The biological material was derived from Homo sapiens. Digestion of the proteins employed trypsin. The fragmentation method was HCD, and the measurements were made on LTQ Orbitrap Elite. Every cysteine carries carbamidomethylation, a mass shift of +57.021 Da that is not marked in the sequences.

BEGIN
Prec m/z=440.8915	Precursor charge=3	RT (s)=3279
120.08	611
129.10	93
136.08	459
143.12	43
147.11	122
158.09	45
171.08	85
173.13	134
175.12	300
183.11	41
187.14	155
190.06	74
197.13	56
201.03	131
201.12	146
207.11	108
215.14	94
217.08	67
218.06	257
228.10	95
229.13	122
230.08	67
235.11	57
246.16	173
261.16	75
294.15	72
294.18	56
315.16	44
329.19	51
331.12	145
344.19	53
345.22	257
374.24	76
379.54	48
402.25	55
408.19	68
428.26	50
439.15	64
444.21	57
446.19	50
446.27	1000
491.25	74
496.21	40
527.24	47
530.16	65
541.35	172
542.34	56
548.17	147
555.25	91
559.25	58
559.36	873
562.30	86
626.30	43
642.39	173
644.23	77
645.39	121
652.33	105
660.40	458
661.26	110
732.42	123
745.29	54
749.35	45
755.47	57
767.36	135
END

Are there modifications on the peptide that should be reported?
No, nothing to report.

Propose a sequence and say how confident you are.
GCTDNLTLTVAR, high

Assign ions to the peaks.
| m/z | ion |
|---|---|
| 158.09 | y1-NH3 |
| 173.13 | int. TV-CO |
| 175.12 | y1 |
| 183.11 | int. TV-H2O |
| 187.14 | int. LT-CO |
| 190.06 | a2 |
| 197.13 | int. LT-H2O |
| 201.12 | int. TV |
| 215.14 | int. LT |
| 217.08 | int. TD |
| 218.06 | b2 |
| 229.13 | y2-NH3 |
| 230.08 | int. DN |
| 246.16 | y2 |
| 331.12 | int. TDN |
| 345.22 | y3 |
| 444.21 | int. TDNL |
| 446.27 | y4 |
| 530.16 | b5-H2O |
| 541.35 | y5-H2O |
| 548.17 | b5 |
| 559.36 | y5 |
| 642.39 | y6-H2O |
| 660.40 | y6 |
| 661.26 | b6 |
| 745.29 | b7-NH3 |
| 755.47 | y7-H2O |

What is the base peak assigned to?
m/z 446.27 represents y4, namely the last 4 residues (TVAR), charge 1+.

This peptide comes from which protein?
PDZ and LIM domain protein 1 (PDLIM1, O00151), residues 72 to 83.

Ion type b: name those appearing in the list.
b2, b5 and b6.

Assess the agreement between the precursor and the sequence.
The m/z should be 440.8907 in theory, so the error is +1.8 ppm.